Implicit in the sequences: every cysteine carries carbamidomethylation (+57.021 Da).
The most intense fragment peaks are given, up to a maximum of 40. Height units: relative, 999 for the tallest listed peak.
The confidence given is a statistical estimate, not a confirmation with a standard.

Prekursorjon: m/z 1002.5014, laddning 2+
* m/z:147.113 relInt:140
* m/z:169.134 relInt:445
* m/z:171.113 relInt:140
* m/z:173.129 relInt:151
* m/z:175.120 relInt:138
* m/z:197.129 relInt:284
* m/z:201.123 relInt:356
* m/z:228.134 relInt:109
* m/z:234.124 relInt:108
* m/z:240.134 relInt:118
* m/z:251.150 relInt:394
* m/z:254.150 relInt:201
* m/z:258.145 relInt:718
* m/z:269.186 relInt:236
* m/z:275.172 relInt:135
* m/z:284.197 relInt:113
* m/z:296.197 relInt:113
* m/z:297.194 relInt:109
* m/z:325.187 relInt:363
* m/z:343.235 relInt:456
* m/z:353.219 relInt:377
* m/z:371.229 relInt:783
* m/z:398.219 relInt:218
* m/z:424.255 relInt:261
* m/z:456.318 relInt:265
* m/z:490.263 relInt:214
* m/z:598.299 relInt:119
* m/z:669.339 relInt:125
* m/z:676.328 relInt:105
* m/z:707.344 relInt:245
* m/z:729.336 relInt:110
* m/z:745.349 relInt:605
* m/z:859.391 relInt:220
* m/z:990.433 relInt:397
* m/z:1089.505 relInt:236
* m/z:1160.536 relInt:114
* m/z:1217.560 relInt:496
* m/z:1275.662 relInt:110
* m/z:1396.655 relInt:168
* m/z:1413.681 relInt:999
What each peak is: 147.113 is y1 +K, 275.172 is y2 +Q, 1275.662 is y12, 251.150 is b2 +LH, 398.219 is b3 +F, 598.299 is b5 +AE, 729.336 is b6 +M, 1396.655 is b13, 258.145 is y2-NH3
Sequence: LHFAEMPGDVVAEVYAQK (fairly confident, 90%)
Modifications: none
Calculated mass: 2002.9822 Da
Mass error: +3.0 ppm
Intensity explained: 19%
Bond coverage: 7 of 17
Protein match: Cytokinesis defective protein 7 (cyk-7, P34325)
Position in protein: 188-205
Taxon: Caenorhabditis elegans
Precursor neutral mass: 2002.988 Da
Residues whose order the peaks leave open: L1-H2, A4-E5, P7-E13, V14-A16

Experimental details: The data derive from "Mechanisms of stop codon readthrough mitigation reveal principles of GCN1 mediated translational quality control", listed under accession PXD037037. The study's record names Caenorhabditis elegans and Homo sapiens. The proteins underwent trypsin digestion. The instrument in this experiment was Q Exactive HF; ions were fragmented by HCD.